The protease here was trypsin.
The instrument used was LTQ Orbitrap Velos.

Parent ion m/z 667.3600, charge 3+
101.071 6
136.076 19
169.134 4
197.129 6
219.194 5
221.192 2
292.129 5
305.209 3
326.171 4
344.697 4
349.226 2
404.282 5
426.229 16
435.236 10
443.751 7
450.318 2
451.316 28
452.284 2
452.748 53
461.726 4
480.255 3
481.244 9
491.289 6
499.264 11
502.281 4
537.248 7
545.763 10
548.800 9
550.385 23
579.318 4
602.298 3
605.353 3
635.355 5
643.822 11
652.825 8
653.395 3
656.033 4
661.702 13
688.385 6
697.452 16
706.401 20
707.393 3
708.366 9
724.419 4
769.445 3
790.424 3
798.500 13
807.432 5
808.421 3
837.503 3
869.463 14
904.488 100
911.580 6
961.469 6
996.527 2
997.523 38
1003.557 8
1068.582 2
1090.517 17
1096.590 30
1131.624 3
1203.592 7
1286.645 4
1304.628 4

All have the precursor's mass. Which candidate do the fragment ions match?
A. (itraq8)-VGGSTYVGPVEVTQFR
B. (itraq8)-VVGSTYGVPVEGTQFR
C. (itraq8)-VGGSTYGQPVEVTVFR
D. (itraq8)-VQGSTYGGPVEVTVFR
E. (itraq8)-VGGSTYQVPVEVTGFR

Answer: E
Per candidate, the matched b and y ions number 5 for A, 1 for B, 5 for C, 4 for D and 15 for E.

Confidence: secure
Ions assigned: y8 904.49 | y8^2+ 452.75 | b7 997.52 | b8 1096.59 | b5 706.40 | Y immonium 136.08 | b6 869.46 | y6 708.37 | y9 1003.56 | Q immonium 101.07 | b5-H2O 688.39 | internal-VP 197.13 | y7 807.43 | internal-YQ 292.13 | b1 404.28 | y9^2+ 502.28 | y5 579.32 | internal-VP-CO 169.13 | internal-PVE 326.17 | y4 480.26 | b4 605.35 | y10 1131.62